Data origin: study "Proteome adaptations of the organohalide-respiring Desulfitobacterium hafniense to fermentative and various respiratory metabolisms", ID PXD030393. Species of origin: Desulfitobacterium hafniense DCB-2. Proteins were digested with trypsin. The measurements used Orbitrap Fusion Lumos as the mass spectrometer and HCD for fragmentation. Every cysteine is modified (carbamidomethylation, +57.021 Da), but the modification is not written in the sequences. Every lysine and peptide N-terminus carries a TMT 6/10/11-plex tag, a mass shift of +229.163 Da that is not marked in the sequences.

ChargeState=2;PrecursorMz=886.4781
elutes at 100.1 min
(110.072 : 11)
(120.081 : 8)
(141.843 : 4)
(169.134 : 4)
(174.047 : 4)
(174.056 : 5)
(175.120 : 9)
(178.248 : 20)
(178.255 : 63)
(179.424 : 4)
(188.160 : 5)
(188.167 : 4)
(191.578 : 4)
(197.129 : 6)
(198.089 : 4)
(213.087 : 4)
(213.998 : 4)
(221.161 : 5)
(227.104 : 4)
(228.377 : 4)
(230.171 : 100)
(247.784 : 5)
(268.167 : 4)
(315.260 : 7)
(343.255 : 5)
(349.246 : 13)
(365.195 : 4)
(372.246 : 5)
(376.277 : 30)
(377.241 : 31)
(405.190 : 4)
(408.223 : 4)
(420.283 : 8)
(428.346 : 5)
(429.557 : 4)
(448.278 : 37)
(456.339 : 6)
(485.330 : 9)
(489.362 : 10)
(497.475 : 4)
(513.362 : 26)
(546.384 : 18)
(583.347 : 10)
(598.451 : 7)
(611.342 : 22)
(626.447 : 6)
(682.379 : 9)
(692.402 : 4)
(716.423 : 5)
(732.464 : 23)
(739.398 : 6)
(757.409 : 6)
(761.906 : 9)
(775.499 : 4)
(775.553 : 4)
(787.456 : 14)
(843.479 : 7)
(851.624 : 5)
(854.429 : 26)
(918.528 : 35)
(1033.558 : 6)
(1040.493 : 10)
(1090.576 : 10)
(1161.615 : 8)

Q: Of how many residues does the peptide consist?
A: Residue count: 12.

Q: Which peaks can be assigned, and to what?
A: imm(F) 120.081; tag ion 230.171; a1 349.246; y1 376.277; b1 377.241; a2 420.283; b2 448.278; y2 489.362; y3 546.384; a3 583.347; b3 611.342; b4 682.379; y4 732.464; b5 739.398; b6 854.429; y6 918.528; y7 1033.558; b8 1040.493; y8 1090.576; y9 1161.615

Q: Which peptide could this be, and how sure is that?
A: FAYAGN[+0.9840]GEWGLK
Confidence in the match: 0.99

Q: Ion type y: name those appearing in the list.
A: y1, y2, y3, y4, y6, y7, y8 and y9.

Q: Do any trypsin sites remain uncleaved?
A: Missed sites: 0.

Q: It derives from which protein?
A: RNAP delta factor (Dhaf_4845, B8FZ88), residues 69 to 80.